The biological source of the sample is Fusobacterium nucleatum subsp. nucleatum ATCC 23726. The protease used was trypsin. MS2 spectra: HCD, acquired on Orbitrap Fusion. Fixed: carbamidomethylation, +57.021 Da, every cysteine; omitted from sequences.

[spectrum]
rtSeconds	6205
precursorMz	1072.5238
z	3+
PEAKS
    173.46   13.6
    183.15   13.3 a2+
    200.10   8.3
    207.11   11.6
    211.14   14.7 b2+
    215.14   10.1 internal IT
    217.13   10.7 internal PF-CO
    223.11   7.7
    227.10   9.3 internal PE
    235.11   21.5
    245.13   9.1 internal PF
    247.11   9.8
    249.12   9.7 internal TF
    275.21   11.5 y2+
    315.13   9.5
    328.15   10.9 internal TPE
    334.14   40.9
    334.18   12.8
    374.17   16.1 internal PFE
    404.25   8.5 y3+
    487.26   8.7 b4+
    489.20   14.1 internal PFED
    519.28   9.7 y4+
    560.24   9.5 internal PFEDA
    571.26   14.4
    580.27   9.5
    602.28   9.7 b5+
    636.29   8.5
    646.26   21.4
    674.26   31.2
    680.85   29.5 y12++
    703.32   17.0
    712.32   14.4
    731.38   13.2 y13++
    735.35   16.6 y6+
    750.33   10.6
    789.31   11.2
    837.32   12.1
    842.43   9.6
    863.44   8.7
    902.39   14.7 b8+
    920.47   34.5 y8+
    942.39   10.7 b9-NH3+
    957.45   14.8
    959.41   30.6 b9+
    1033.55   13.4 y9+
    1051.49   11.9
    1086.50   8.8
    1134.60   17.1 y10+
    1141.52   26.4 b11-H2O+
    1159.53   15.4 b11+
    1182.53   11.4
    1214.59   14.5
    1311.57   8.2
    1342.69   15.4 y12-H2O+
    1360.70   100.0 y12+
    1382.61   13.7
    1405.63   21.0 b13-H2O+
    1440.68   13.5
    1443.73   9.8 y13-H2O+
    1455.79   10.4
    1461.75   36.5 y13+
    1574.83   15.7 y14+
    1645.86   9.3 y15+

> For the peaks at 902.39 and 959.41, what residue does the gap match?
Observed difference: 57.02. Matching residue: glycine (G). Residue mass: 57.02.

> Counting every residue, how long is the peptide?
Its length is 29 residues.

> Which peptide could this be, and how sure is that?
LPFEDANDGISYTFAITPETLGKTDDEKK (prob. 0.99)